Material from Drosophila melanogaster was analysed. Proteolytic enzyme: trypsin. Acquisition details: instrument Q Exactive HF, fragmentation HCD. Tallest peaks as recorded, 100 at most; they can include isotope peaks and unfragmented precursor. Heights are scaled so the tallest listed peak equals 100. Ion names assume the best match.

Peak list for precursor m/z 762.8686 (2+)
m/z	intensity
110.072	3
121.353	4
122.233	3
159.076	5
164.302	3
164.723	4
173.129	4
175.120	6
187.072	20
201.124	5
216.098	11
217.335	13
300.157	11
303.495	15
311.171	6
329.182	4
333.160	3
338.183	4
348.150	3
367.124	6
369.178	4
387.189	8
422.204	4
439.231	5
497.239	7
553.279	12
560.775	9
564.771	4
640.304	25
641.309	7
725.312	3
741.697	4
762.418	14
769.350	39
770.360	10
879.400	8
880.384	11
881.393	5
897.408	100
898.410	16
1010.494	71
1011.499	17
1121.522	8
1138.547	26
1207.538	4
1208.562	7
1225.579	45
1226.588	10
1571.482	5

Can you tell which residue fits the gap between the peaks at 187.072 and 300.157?
The gap is 113.085, which matches leucine or isoleucine (L/I), residue mass 113.084.

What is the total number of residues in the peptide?
Its length is 13 residues.

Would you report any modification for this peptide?
No, nothing to report.

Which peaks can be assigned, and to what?
175.120 y1+
338.183 y2+
439.231 y3+
553.279 y4+
640.304 y5+
769.350 y6+
897.408 y7+
1010.494 y8+
1138.547 y9+
1225.579 y10+
187.072 b2+
300.157 b3+
387.189 b4+
422.204 y3-NH3+
879.400 y7-H2O+
880.384 y7-NH3+
1121.522 y9-NH3+
560.775 y9-H2O++
1208.562 y10-NH3+
369.178 b4-H2O+
497.239 b5-H2O+
159.076 a2+
173.129 int. LS-CO
201.124 int. LS
216.098 int. SQ
311.171 int. LSQ-H2O
329.182 int. LSQ
641.309 y5+ isotope
770.360 y6+ isotope
881.393 y7-NH3+ isotope
898.410 y7+ isotope
1011.499 y8+ isotope
1226.588 y10+ isotope

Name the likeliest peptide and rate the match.
1. GELSQIQESNTYR - 99%

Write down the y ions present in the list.
y1, y2, y3, y4, y5, y6, y7, y8, y9 and y10.

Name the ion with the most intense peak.
m/z: 897.408 | Ion: y7+ | Description: the last 7 residues (QESNTYR), charge 1+

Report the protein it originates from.
type I protein arginine methyltransferase (CG6554, C0MJ37), residues 362 to 374 (other genes whose proteins hold it: 1).

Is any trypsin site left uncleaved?
It has none.